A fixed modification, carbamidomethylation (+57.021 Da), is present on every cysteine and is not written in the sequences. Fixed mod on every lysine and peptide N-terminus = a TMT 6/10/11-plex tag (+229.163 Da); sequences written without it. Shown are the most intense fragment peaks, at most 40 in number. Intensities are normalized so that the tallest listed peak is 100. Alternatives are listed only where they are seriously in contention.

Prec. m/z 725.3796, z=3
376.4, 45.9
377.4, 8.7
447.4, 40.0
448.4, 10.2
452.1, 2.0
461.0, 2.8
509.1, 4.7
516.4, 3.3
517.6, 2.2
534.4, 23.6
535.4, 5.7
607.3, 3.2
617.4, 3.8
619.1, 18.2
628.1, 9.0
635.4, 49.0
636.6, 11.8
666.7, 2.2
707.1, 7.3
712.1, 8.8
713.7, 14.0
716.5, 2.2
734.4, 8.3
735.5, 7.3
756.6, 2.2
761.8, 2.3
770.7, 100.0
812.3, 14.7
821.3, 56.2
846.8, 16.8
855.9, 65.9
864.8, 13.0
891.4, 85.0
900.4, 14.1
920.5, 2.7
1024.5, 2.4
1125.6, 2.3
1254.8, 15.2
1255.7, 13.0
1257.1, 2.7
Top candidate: YTIQECTEWVTSAK (confident, 99%)
Modifications: only the fixed ones
Monoisotopic mass: 2173.1131 Da
Mass error: +1.8 ppm
Share of listed intensity explained: 79%
Backbone bonds with an ion: 10 of 13
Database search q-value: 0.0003
Source protein: Guanine nucleotide-binding protein (PAPYR_234, A0ABQ8UVT2)
Position in protein: 146-159
Taxon: Paratrimastix pyriformis
Order not shown by the fragments: T2-I3, Q4-C6
Ion assignments: y1 = 376.4, y1 isotope = 377.4, y2 = 447.4, y2 isotope = 448.4, y6^2+ = 461.0, y3 = 534.4, y3 isotope = 535.4, b3 = 607.3, y4-H2O = 617.4, b8-H2O^2+ = 619.1, b8^2+ = 628.1, y4 = 635.4, y4 isotope = 636.6, b9-H2O^2+ or y10-NH3^2+ = 712.1, y5-H2O = 716.5, y5 = 734.4, b10^2+ = 770.7, b11^2+ = 821.3, b12^2+ = 864.8, y13^2+ = 891.4, b13^2+ = 900.4, y6 = 920.5, b6 = 1024.5, b7 = 1125.6, b8 = 1254.8, b8 isotope = 1255.7

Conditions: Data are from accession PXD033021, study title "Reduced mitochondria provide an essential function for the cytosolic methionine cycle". Sample organism: Paratrimastix pyriformis. Sample conditions: material: cells; tmt channels: differential centrifugation subcellular fractions (LOPIT). Enzyme used for proteolysis: trypsin. Instrument: Orbitrap Fusion (fragmentation by CID). Fragment tolerance: 0.5 m/z.